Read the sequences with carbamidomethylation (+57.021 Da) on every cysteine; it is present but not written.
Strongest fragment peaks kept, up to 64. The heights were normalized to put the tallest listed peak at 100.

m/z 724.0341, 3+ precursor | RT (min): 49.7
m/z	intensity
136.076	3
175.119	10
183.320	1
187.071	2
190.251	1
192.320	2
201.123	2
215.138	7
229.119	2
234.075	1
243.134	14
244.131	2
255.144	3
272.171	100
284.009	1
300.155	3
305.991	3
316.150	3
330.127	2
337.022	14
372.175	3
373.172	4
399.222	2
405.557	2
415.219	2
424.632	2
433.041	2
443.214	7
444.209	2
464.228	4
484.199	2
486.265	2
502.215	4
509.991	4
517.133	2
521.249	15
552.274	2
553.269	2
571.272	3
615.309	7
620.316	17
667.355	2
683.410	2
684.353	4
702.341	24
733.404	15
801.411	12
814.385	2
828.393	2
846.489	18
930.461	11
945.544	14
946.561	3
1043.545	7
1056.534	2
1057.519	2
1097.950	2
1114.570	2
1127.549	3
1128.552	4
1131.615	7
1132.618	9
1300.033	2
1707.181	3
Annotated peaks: {"175.119": "y1 +R", "272.171": "y2 +P", "486.265": "y4 +VD", "615.309": "y5 +E", "702.341": "y6 +S", "801.411": "y7 +V", "930.461": "y8 +E", "1043.545": "y9 +L", "1114.570": "y10 +A", "243.134": "b2 +IE", "372.175": "b3 +E", "443.214": "b4 +A", "684.353": "b7 +LGA", "1056.534": "b11", "1127.549": "b12 +A", "255.144": "y2-NH3", "215.138": "a2", "415.219": "a4", "187.071": "internal DA", "201.123": "internal LD-CO", "229.119": "internal LD", "300.155": "internal LDA", "316.150": "internal EVS", "330.127": "internal EEA", "373.172": "internal SGLD", "1128.552": "b12 isotope"}
Call: IEEALGASGLDALEVSEVDPR
Reliability: 99%
Modified residues: none; Elemental formula: C92H152N24O36; Precursor mass error: +0.2 ppm; Cleavages seen: 13 of 20; Protein: Zinc finger protein SNAI3 (SNAI3, Q3KNW1); Position in protein: 76-96; Precursor neutral mass: 2169.080 Da

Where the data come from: Source species: Homo sapiens. Proteins were subjected to digestion with trypsin. The fragments were produced by HCD.